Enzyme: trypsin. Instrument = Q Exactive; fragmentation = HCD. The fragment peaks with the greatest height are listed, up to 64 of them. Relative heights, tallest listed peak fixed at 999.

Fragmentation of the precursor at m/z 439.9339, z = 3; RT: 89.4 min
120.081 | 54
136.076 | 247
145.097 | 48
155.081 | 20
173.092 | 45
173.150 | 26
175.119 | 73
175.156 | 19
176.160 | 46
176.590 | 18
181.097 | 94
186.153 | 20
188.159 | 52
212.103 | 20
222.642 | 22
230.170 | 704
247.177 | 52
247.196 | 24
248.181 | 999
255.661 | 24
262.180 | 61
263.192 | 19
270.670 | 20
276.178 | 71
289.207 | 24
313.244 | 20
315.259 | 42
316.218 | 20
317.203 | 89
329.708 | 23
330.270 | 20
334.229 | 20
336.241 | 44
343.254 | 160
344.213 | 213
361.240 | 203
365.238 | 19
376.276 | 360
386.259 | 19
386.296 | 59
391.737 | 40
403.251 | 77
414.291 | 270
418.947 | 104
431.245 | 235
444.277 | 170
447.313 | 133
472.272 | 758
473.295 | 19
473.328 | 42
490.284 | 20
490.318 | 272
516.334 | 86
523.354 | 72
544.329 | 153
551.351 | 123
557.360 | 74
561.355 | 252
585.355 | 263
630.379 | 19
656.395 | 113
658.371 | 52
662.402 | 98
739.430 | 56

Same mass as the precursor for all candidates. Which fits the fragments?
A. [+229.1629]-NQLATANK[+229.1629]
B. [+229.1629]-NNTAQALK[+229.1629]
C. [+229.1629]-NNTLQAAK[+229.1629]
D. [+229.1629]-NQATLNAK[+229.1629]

Answer A: [+229.1629]-NQLATANK[+229.1629]. Matching b and y ions: 8 for A, 2 for B, 3 for C and 5 for D.

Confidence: 0.99
Fragment ions: 376.276 -> y1, 490.318 -> y2, 561.355 -> y3, 662.402 -> y4, 344.213 -> b1, 472.272 -> b2, 585.355 -> b3, 656.395 -> b4, 473.295 -> y2-NH3, 544.329 -> y3-NH3, 739.430 -> b5-H2O, 316.218 -> a1, 444.277 -> a2, 557.360 -> a3, 230.170 -> intact tag